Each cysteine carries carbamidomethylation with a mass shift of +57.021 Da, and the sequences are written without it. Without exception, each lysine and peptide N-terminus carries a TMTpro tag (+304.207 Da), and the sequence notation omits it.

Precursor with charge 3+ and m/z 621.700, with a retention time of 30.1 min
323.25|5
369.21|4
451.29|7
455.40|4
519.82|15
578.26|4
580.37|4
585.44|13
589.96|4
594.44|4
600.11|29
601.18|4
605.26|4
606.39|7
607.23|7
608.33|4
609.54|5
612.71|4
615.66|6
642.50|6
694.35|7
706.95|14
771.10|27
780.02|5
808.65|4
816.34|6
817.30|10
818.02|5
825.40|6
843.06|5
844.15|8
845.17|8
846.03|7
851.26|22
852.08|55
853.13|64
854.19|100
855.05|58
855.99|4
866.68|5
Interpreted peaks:
y1 451.29
b4^2 519.82
y2 580.37
b5^2 585.44
b6^2 642.50
y3 694.35
b7^2 706.95
y4 825.40
Peptide: KTAEMNEK
Match confidence: 90%
Lower-ranked matches: -
PTMs: only the fixed ones
Elemental formula: C62[13C]21H142N14[15N]6O24S
Monoisotopic mass: 1862.0753 Da
Cleavages seen: 4 of 7
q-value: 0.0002
Observed mass: 1862.078 Da

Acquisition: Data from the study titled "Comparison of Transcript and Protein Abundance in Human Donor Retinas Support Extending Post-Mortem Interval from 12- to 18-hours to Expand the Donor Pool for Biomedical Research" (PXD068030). The sample under study is from Homo sapiens. Experimental condition: material: retina (macular punch inferior to fovea); mixed in multiplex: post-mortem interval 12 h and 18 h, 7 donors; fraction: high pH fraction 24% acetonitrile. The protein sample was treated with trypsin for digestion. Instrument: Orbitrap Eclipse, CID. Low-resolution MS/MS; allow 0.5 m/z on fragment masses.